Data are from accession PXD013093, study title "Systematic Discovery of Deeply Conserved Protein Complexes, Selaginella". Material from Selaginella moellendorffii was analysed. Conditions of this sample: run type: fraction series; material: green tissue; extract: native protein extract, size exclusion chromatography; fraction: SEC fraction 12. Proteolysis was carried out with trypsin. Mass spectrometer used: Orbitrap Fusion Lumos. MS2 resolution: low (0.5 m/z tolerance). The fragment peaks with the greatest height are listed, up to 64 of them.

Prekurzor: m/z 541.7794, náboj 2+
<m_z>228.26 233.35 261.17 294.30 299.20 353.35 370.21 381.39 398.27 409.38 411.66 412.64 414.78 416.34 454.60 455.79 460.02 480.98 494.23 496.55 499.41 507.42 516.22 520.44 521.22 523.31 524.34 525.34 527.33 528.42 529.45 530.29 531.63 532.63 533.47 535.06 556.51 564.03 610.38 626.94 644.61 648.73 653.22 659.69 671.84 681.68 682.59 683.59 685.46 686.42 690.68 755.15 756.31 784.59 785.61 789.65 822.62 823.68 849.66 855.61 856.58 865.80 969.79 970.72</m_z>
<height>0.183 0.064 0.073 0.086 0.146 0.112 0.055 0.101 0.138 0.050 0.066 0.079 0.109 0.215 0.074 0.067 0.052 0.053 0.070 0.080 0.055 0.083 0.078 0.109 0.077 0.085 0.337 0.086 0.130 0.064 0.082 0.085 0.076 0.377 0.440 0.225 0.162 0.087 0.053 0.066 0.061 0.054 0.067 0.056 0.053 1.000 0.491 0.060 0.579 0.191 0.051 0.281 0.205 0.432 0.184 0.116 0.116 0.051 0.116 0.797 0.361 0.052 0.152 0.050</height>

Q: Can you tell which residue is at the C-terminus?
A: K, that is, lysine.

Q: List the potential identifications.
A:
1. INAVEFDFK [99%]

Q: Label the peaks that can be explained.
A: 228.26 -> b2 | 294.30 -> y2 | 299.20 -> b3 | 381.39 -> b4-NH3 | 398.27 -> b4 | 409.38 -> y3 | 499.41 -> a5 | 527.33 -> b5 | 532.63 -> precursor-H2O++ | 556.51 -> y4 | 685.46 -> y5 | 686.42 -> y5 isotope | 784.59 -> y6 | 785.61 -> y6 isotope | 789.65 -> b7 | 855.61 -> y7 | 856.58 -> y7 isotope | 969.79 -> y8 | 970.72 -> y8 isotope

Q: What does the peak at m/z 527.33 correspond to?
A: m/z 527.33 is assigned as b5, that is, the first 5 residues (INAVE), charge 1+.

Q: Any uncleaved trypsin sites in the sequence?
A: None.